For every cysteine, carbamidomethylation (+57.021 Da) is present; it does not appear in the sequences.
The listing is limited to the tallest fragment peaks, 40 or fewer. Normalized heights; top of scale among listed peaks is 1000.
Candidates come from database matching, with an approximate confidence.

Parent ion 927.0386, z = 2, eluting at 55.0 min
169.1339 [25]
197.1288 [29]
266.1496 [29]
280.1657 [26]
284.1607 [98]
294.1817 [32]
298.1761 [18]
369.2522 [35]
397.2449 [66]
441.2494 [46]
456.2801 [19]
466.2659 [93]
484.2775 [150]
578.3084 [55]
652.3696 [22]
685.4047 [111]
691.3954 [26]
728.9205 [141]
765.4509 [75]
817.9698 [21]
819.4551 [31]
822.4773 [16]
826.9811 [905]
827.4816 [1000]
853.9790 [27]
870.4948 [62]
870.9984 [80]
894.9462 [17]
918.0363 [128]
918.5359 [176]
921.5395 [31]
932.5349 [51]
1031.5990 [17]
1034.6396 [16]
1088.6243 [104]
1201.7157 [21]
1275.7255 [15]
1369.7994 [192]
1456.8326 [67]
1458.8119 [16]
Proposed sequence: LSPVSPALGVLQLHFFK
Probability correct: 99%
Theoretical neutral mass: 1852.0611 Da
Error: +0.8 ppm
Intensity explained: 98%
Neutral mass: 1852.063 Da
Order not fixed by the main ion series: P6-A7
Identified fragments: int. PV-CO at 169.13, int. PV at 197.13, int. SPV-H2O at 266.15, b3-H2O at 280.17, int. SPV at 284.16, y2 at 294.18, b3 at 298.18, a4 at 369.25, b4 at 397.24, y3 at 441.25, a5 at 456.28, b5-H2O at 466.27, b5 at 484.28, y4 at 578.31, b7 at 652.37, y12++ at 685.40, y5 at 691.40, y13++ at 728.92, b8 at 765.45, y15-H2O++ at 817.97, y6 at 819.46, b9 at 822.48, y15++ at 826.98, y15++ isotope at 827.48, b16++ at 853.98, y16++ at 870.49, y16++ isotope at 871.00, precursor-H2O++ at 918.04, precursor-H2O++ isotope at 918.54, b10 at 921.54, y7 at 932.53, y8 at 1031.60, y9 at 1088.62, y10 at 1201.72, y12 at 1369.80, y13 at 1456.83

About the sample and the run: The spectra were recorded with HCD fragmentation. Source: synthetic peptides.